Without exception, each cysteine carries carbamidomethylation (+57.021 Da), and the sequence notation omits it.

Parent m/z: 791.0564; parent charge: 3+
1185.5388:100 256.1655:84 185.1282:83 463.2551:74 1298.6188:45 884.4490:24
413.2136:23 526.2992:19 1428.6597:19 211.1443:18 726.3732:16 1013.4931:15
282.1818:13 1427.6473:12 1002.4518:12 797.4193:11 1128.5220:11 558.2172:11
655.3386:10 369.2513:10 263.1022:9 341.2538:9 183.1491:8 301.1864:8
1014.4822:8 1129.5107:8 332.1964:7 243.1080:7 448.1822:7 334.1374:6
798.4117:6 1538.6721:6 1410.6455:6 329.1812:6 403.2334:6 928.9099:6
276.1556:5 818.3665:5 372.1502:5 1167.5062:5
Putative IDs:
1) AIAIFDANQELGDESAAELHQ[Deamidated]K: 0.99
PTMs: deamidation on Q21
Precursor mass error: +5.7 ppm
Share of listed intensity explained: 75%
Source protein: D-arabinitol 2-dehydrogenase (SMACR_06320, A0A8S8ZYX7)
Species: Sordaria macrospora
Measured neutral mass: 2370.147 Da
Order not fixed by the main ion series: A1-I2, F5-Q9, Q21-K22
Fragment annotation: y2 276.1556, y3 413.2136, y4 526.2992, y5 655.3386, y6 726.3732, y7 797.4193, y8 884.4490, y9 1013.4931, y10 1128.5220, y11 1185.5388, y12 1298.6188, y13 1427.6473, b2 185.1282, b3 256.1655, b4 369.2513, y13-NH3 1410.6455, y14-NH3 1538.6721, b8-H2O 798.4117, a4 341.2538, internal NQ 243.1080, internal FD 263.1022, internal AIF 332.1964, internal FDA 334.1374, internal NQE 372.1502, internal FDAN 448.1822, y13 isotope 1428.6597

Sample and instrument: The sample material stems from Sordaria macrospora. The sample: strain: R19027 (wild type); genotype: wild type; genome: PRJNA391581; material: mycelium; time: 7 days; medium: BMM liquid medium; method: trypsin digestion, pH 8. The proteins were cleaved with trypsin.